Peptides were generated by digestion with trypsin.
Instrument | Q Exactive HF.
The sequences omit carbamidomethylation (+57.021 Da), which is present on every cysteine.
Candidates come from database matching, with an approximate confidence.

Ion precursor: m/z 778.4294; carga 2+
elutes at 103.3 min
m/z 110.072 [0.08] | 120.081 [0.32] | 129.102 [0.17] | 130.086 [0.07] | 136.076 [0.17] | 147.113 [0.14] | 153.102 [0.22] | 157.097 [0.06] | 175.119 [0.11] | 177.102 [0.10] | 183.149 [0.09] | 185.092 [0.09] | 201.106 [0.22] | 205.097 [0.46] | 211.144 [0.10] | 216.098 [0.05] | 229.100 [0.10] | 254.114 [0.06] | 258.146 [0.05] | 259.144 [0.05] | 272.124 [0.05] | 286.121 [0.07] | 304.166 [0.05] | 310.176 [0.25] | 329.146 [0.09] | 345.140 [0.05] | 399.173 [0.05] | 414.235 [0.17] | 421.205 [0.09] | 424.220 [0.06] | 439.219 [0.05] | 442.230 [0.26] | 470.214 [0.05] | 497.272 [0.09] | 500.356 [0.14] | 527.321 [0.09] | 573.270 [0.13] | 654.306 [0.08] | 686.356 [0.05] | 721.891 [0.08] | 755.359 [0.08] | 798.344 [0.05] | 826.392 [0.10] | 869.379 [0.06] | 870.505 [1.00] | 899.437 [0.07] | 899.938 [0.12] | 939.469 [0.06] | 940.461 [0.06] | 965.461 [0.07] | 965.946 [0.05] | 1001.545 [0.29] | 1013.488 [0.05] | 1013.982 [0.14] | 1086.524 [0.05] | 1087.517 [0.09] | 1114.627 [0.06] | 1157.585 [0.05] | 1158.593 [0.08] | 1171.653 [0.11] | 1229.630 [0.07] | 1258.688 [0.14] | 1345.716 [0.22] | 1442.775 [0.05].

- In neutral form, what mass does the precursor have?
  The m/z less the proton mass (1.00728), all multiplied by 2, is 1554.844 Da.

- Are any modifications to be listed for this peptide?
  None.

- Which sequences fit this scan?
  IPSSGLMPASDVLIR
Confidence: very strong

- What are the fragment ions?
  y1 = 175.119; y4 = 500.356; y8 = 870.505; y9 = 1001.545; y10 = 1114.627; y11 = 1171.653; y12 = 1258.688; y13 = 1345.716; y14 = 1442.775; y14 2+ = 721.891; b2 = 211.144; b5 = 442.230; b7 = 686.356; b5-H2O = 424.220; a2 = 183.149; a5 = 414.235; int PSS-H2O = 254.114; int SGL = 258.146; int PSS = 272.124; int PSSG = 329.146; int PSSGLM = 573.270

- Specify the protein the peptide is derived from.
  ATP-dependent Clp protease proteolytic subunit (LOC100818038, I1NBX9), residues 233 to 247; the same sequence is also encoded elsewhere (other genes: 2).

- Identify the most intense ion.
  m/z 870.505 = y8; the last 8 residues (PASDVLIR), charge 1+.

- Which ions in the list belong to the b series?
  b2, b5 and b7.

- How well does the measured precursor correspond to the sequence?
  The calculated m/z equals 778.4293; accordingly, the error equals +0.2 ppm.